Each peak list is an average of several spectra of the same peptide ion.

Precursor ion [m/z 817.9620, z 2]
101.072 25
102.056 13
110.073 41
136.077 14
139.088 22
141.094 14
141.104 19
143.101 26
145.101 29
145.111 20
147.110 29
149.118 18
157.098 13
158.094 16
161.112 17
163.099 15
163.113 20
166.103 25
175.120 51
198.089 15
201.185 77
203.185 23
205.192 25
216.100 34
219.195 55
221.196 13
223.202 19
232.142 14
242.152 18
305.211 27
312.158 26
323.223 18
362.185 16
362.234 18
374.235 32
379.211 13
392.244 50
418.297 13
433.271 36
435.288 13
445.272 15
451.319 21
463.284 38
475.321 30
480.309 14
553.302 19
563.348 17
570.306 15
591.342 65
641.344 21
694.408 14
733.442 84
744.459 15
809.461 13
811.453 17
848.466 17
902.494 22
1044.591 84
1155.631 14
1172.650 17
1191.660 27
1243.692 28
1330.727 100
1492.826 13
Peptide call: [+304.2054]-SAQPVDIQIFGR (99%)
PTMs: an iTRAQ 8-plex tag on the N-terminus
Chemical formula: C66[13C]7H119N20[15N]O21
Calculated mass: 1633.9095 Da
Explained intensity: 40%
Species: Escherichia coli
Assignments: 175.120 is y1, 232.142 is y2, 379.211 is y3, 733.442 is y6, 848.466 is y7, 1044.591 is y9, 1172.650 is y10, 1243.692 is y11, 392.244 is b1, 463.284 is b2, 591.342 is b3, 902.494 is b6, 158.094 is y1-NH3, 362.185 is y3-NH3, 1155.631 is y10-NH3, 445.272 is b2-H2O, 435.288 is a2, 563.348 is a3, 809.461 is parent-NH3^2, 312.158 is int PVD, 553.302 is int PVDIQ, 101.072 is immonium Q, 305.211 is intact tag

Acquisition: Taxon: Escherichia coli. Fragment ions were generated by HCD.